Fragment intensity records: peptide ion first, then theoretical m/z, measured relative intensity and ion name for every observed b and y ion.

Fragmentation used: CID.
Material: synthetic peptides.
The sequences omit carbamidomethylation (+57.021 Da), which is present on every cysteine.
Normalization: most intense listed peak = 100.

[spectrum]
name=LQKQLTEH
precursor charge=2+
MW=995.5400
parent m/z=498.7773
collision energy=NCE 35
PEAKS
156.077[17] y1
242.150[40] b2
285.119[6] y2
370.245[7] b3
378.206[21] y6²⁺
386.167[26] y3
421.243[2] b7²⁺
442.235[18] y7²⁺
611.388[16] b5
627.310[28] y5
712.435[5] b6
755.405[100] y6
841.478[22] b7

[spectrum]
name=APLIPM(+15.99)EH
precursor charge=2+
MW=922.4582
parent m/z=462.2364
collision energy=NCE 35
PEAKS
156.077[17] y1
169.097[8] b2
265.107[2] y4²⁺
282.181[21] b3
285.119[2] y2
378.191[3] y6²⁺
395.265[43] b4
426.718[48] y7²⁺
432.155[7] y3
529.208[100] y4
642.292[20] y5
755.376[17] y6
768.396[10] b7

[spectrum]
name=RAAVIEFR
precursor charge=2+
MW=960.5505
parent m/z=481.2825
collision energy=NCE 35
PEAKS
175.119[7] y1
322.187[100] y2
398.251[4] b4
451.230[2] y3
511.335[8] b5
564.314[2] y4
640.378[84] b6
663.382[1] y5
734.420[3] y6
787.446[5] b7
805.457[8] y7

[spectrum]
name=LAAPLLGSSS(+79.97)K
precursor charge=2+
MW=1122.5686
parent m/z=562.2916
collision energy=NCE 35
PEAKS
185.128[24] b2
256.166[28] b3
329.644[1] y6²⁺
353.218[2] b4
386.186[7] y7²⁺
401.143[6] y3
434.712[35] y8²⁺
466.302[10] b5
470.231[79] y9²⁺
488.175[5] y4
505.750[5] y10²⁺
545.197[36] y5
579.386[20] b6
636.408[4] b7
658.281[16] y6
723.440[4] b8
771.365[5] y7
868.418[100] y8
939.455[34] y9
977.470[2] b10
1010.492[4] y10

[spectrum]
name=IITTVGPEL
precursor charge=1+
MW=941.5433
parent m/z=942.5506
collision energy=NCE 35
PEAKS
328.223[5] b3
358.197[42] y3
415.219[100] y4
429.271[7] b4
514.287[78] y5
528.339[86] b5
585.361[54] b6
615.335[66] y6
682.413[5] b7
716.383[79] y7
811.456[76] b8
829.467[18] y8

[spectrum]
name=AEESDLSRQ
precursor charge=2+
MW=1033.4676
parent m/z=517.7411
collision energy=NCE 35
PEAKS
147.076[5] y1
201.087[59] b2
303.178[31] y2
330.130[25] b3
353.180[1] y6²⁺
390.210[79] y3
417.162[32] b4
444.707[13] b8²⁺
482.223[10] y8²⁺
503.294[55] y4
532.189[18] b5
618.321[26] y5
645.273[39] b6
705.353[72] y6
732.305[16] b7
834.395[100] y7
888.406[93] b8

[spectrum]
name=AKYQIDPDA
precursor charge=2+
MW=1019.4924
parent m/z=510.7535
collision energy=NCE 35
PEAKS
200.139[10] b2
205.082[3] y2
302.135[59] y3
360.190[1] b6²⁺
363.203[3] b3
417.162[100] y4
466.230[31] b8²⁺
475.235[11] y8²⁺
491.261[20] b4
530.246[11] y5
604.345[96] b5
658.304[2] y6
719.372[56] b6
816.425[3] b7
821.368[24] y7
931.452[5] b8
949.463[2] y8

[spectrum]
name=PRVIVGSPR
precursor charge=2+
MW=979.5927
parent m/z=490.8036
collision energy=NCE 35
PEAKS
175.119[33] y1
254.161[33] b2
416.225[33] y4
442.277[17] y8²⁺
466.314[17] b4
515.294[33] y5
565.382[17] b5
622.404[17] b6
628.378[50] y6
709.436[50] b7
727.446[100] y7
806.488[17] b8

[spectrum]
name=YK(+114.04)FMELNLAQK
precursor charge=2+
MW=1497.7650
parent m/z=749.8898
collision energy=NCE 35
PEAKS
275.171[3] y2
346.208[7] y3
406.208[22] b2
407.184[3] b5²⁺
459.293[5] y4
520.747[2] b7²⁺
553.277[19] b3
573.336[14] y5
577.289[1] b8²⁺
668.358[11] y10²⁺
676.837[1] b10²⁺
684.317[11] b4
686.420[17] y6
813.360[8] b5
815.462[19] y7
926.444[8] b6
946.503[35] y8
1040.487[4] b7
1093.571[100] y9
1153.571[8] b8
1224.608[7] b9
1335.709[1] y10
1352.667[6] b10